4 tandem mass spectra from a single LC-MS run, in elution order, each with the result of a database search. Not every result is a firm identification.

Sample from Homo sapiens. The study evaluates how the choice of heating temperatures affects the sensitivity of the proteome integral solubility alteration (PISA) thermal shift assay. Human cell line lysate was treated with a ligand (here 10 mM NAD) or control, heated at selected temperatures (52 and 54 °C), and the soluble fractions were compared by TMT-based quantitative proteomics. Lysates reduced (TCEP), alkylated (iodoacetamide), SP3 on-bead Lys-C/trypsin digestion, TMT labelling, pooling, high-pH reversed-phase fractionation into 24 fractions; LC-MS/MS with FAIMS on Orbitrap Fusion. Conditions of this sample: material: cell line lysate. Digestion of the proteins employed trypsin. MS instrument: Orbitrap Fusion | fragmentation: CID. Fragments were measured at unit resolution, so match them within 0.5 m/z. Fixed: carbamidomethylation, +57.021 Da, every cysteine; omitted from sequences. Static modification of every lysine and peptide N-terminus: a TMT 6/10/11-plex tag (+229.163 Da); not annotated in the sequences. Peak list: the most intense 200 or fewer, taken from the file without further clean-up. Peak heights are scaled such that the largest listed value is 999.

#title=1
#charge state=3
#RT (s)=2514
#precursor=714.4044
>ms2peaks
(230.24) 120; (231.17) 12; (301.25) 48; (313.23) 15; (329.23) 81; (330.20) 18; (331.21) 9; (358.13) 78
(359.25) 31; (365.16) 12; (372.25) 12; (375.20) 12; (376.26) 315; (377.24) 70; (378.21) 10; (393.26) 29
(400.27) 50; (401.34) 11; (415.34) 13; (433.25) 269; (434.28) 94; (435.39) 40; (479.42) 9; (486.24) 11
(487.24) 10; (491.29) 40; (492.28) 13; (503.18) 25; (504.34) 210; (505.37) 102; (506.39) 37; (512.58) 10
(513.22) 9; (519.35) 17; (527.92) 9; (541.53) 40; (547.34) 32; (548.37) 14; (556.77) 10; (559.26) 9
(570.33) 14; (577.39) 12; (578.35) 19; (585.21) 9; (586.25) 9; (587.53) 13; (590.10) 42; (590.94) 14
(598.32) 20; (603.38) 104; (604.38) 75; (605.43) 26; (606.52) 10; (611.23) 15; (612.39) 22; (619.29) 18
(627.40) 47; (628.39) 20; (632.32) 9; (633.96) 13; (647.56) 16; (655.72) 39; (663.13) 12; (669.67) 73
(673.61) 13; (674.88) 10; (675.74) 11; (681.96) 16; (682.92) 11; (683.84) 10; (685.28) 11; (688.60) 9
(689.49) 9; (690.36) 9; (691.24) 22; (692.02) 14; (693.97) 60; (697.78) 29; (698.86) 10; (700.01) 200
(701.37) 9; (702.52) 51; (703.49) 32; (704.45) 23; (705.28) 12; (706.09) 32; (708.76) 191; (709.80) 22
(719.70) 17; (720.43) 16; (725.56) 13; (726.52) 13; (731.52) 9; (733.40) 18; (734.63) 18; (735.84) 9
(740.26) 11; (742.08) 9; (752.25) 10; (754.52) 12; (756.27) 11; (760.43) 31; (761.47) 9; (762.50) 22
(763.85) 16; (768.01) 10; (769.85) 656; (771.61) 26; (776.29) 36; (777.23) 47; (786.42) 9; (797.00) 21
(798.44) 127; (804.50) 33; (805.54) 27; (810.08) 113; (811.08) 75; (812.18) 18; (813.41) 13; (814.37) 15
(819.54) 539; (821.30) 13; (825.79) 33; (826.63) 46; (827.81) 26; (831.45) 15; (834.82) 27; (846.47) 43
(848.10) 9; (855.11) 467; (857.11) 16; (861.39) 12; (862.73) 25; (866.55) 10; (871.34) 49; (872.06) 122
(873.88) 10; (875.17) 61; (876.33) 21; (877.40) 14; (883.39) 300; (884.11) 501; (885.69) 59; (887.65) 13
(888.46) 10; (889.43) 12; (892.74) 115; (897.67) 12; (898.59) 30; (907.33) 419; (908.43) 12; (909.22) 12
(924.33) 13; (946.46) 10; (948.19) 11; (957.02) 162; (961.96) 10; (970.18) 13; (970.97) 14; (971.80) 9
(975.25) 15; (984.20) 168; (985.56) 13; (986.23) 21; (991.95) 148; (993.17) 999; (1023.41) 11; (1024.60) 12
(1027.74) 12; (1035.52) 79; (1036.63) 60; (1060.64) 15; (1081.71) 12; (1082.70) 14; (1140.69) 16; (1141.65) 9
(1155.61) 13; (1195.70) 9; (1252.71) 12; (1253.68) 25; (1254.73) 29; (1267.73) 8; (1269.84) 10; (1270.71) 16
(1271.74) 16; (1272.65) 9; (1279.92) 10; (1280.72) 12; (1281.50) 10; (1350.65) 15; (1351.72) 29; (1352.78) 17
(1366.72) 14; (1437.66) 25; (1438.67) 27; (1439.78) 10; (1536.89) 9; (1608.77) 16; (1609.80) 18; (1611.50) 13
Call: unassigned

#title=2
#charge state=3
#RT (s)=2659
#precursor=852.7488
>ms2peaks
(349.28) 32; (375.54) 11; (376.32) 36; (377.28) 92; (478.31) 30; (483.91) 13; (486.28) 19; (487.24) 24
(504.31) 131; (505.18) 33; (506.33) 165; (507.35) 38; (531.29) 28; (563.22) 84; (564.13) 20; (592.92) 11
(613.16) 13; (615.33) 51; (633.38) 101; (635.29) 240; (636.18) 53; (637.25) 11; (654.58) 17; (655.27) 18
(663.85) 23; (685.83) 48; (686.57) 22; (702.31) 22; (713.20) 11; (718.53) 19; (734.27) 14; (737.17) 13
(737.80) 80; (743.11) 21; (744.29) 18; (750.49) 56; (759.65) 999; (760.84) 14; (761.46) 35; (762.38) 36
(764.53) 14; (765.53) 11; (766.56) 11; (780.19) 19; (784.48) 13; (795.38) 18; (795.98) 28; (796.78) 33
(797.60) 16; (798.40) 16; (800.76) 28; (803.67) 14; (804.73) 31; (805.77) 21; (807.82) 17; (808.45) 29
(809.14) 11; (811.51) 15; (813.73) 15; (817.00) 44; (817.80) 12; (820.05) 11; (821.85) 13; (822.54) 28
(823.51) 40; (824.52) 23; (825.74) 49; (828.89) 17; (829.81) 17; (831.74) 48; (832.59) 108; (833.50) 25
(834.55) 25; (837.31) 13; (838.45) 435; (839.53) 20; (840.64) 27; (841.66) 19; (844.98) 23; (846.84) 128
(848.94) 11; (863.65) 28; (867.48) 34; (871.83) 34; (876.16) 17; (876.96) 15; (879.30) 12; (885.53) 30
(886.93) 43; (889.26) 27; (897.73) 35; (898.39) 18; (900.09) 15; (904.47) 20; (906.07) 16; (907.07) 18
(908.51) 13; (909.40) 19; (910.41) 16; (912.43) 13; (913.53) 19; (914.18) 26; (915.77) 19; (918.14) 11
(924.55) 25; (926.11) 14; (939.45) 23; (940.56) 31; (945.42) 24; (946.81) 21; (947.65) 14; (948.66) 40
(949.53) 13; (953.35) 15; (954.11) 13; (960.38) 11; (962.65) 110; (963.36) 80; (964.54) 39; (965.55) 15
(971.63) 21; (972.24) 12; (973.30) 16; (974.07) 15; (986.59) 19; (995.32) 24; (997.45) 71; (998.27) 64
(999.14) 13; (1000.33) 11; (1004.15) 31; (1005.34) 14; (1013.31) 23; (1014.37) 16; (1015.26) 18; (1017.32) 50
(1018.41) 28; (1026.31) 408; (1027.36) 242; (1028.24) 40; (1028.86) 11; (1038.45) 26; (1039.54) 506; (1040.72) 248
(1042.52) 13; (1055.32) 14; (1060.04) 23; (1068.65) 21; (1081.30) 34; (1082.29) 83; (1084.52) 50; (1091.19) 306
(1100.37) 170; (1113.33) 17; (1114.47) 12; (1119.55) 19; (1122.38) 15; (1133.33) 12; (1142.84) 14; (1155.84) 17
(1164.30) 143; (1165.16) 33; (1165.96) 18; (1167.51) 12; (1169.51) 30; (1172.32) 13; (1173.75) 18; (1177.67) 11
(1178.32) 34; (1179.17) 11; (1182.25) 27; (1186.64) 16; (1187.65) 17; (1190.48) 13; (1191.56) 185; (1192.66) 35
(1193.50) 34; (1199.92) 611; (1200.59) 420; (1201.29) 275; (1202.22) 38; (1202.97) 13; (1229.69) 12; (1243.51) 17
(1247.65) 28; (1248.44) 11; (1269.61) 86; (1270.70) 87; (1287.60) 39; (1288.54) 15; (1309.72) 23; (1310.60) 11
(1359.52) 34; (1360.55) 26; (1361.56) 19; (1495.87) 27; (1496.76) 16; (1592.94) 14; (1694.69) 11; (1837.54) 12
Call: unknown

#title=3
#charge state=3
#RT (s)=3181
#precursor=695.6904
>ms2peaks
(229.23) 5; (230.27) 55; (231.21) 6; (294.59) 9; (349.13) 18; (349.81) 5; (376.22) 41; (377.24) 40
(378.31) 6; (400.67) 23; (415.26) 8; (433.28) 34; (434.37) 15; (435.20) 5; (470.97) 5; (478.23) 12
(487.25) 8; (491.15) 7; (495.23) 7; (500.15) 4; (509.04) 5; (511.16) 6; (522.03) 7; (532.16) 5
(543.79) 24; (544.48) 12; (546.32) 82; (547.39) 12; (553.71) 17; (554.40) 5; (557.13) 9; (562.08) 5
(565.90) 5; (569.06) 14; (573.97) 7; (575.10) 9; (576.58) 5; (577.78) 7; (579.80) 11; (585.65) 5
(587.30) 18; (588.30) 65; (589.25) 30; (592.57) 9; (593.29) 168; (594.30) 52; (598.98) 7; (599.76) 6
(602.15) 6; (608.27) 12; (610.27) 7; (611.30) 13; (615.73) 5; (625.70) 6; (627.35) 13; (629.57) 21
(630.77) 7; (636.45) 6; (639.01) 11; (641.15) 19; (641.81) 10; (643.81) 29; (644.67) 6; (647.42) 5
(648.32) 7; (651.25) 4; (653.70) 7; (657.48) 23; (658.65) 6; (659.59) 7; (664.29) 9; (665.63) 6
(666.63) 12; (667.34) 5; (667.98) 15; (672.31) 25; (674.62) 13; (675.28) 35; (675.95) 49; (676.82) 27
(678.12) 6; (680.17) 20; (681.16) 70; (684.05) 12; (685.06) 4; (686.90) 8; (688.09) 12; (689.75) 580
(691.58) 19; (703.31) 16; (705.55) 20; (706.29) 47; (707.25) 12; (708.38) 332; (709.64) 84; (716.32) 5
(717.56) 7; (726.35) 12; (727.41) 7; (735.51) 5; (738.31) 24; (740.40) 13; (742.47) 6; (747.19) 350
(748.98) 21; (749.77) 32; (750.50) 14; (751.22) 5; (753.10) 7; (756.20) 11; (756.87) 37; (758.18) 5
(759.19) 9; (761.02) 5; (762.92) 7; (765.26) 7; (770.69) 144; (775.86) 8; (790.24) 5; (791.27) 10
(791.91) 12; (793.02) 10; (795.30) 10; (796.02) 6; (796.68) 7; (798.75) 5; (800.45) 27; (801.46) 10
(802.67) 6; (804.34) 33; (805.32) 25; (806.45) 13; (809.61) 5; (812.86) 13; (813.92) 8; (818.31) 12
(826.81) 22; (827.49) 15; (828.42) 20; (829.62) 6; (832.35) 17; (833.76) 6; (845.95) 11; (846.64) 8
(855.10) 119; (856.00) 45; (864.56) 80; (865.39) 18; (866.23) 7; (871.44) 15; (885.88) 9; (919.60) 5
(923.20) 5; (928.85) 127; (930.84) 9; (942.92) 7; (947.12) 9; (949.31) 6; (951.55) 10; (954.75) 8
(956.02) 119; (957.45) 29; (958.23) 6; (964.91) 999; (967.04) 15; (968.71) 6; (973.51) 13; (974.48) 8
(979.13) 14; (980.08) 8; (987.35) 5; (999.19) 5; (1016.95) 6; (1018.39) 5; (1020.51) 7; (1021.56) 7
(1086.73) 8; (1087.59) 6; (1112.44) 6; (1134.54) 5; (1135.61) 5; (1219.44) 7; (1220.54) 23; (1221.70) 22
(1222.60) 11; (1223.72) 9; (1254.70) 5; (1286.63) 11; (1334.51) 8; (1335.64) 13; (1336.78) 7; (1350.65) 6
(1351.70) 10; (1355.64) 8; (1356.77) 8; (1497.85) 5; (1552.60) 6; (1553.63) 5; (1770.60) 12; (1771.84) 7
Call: FTDDYQLFEELGK with a sodium ion in place of a proton (+21.982 Da); the site is not settled
Assignment confidence: very likely
Interpreted peaks:
y10++	747.19
b4+	708.38
b3+	593.29
b10++	770.69
y12++	855.10
y3+	546.32
b3+ isotope	594.30
y1+	376.22
b1+	377.24
y2+	433.28
y11++	804.34
y7++	543.79
b11++	826.81
y3+ isotope	547.39
b1+ isotope	378.31

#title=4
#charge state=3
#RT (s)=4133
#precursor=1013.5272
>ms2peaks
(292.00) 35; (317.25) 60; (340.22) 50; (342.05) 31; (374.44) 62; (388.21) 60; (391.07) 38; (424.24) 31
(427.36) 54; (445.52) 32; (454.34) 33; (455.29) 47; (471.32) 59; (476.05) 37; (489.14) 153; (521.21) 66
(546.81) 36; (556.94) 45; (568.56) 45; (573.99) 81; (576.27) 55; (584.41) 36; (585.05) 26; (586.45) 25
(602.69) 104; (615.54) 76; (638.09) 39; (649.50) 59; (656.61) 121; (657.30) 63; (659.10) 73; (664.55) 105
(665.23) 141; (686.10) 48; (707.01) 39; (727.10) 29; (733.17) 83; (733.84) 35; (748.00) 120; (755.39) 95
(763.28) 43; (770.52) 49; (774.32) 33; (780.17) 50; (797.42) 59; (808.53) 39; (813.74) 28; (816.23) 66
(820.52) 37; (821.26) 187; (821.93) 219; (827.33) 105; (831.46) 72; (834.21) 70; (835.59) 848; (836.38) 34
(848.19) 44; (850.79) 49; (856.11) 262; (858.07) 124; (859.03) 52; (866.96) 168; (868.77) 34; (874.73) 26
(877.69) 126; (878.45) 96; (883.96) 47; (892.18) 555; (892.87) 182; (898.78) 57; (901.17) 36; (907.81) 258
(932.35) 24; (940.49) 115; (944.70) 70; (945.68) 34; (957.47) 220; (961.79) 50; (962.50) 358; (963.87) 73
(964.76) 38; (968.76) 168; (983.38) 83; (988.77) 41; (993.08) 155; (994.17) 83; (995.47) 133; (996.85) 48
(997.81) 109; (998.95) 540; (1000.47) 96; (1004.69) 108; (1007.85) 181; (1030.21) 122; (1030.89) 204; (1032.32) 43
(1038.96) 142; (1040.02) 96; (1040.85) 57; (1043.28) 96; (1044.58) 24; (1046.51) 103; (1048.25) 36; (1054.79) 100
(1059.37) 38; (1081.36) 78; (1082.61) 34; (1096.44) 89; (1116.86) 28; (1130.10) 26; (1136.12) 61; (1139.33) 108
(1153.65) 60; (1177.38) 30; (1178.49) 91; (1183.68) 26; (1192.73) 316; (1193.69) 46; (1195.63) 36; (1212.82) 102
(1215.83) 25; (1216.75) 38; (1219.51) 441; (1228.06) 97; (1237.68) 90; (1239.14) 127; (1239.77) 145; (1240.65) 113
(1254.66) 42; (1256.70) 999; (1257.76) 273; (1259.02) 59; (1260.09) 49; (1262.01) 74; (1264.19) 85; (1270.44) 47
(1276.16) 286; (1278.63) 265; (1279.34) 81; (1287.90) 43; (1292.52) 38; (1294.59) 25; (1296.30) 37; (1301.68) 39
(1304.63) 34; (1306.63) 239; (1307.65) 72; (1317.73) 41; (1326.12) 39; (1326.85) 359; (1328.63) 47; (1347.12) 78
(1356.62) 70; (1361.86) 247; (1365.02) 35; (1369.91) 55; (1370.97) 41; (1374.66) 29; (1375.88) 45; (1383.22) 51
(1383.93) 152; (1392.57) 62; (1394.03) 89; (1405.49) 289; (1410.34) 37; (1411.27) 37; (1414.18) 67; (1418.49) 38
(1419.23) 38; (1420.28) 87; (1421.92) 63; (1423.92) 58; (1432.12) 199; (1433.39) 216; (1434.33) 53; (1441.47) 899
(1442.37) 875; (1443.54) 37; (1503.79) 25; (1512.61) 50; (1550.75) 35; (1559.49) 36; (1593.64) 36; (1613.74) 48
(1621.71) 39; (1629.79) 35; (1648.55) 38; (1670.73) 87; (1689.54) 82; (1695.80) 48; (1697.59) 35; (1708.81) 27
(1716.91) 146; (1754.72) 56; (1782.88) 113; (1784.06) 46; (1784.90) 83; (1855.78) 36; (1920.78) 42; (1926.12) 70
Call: not identified